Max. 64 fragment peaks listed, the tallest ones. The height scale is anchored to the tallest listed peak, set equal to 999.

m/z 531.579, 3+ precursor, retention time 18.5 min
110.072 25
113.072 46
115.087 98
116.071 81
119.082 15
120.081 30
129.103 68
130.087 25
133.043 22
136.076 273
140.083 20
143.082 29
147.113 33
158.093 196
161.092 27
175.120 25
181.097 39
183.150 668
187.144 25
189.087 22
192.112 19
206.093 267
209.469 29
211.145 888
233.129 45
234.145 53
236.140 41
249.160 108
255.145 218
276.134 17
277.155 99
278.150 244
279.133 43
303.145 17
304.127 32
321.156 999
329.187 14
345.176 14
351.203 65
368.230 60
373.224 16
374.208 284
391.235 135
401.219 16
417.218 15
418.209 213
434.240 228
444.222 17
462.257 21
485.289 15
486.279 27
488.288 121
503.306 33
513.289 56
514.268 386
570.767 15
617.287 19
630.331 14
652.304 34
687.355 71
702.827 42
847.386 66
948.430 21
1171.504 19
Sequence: STTYNRGDSTFESK - probable
Molecular formula: C66H101N19O27
Calculated monoisotopic mass: 1591.7114 Da
Specificity: one end was not made by the enzyme
Order not fixed by the main ion series: S1-T2, N5-E12
Annotated peaks:
- 147.113: y1
- 234.145: y2
- 570.767: y10++
- 652.304: y11++
- 702.827: y12++
- 189.087: b2
- 129.103: y1-H2O
- 130.087: y1-NH3
- 345.176: y3-H2O
- 161.092: a2
- 120.081: Imm-F
- 136.076: Imm-Y

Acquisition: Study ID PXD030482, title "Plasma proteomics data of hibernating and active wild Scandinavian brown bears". Material from Ursus arctos arctos was analysed. Recorded for this sample: material: blood plasma (EDTA); extract: 50K MWCO filter permeate. The protease here was trypsin. Tandem mass spectra were obtained on Q Exactive HF by means of HCD fragmentation.